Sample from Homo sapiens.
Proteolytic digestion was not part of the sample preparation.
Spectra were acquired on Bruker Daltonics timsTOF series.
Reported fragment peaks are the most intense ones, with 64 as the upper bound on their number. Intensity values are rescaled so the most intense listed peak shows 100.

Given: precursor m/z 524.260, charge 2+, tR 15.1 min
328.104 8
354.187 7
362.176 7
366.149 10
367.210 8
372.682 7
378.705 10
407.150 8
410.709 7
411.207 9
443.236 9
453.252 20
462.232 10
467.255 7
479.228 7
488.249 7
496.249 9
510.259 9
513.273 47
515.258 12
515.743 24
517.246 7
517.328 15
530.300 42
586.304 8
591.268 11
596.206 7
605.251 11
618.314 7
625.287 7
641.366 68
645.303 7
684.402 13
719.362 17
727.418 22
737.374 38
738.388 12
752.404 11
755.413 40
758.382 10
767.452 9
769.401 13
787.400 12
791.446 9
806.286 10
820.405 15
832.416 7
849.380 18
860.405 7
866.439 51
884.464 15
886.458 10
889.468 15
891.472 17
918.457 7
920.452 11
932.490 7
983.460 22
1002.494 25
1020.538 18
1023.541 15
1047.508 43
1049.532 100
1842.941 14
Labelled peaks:
407.15,b3
515.26,precursor-H2O²⁺
515.74,precursor-NH3²⁺
591.27,b5
641.37,y5
719.36,b6
738.39,y6-NH3
755.41,y6
866.44,b7
884.46,y7
1047.51,precursor
Plausible peptides:
1. YENAIKFY | 99%
Modified residues: none; Elemental formula: C51H70N10O14; Intensity explained: 28%; Cleavages seen: 6 of 7; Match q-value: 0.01; Protein match: Serine/threonine-protein phosphatase 5 (PPP5C, P53041); Protein positions: 44-51; Protein's organism: Homo sapiens; Order not fixed by the main ion series: A4-I5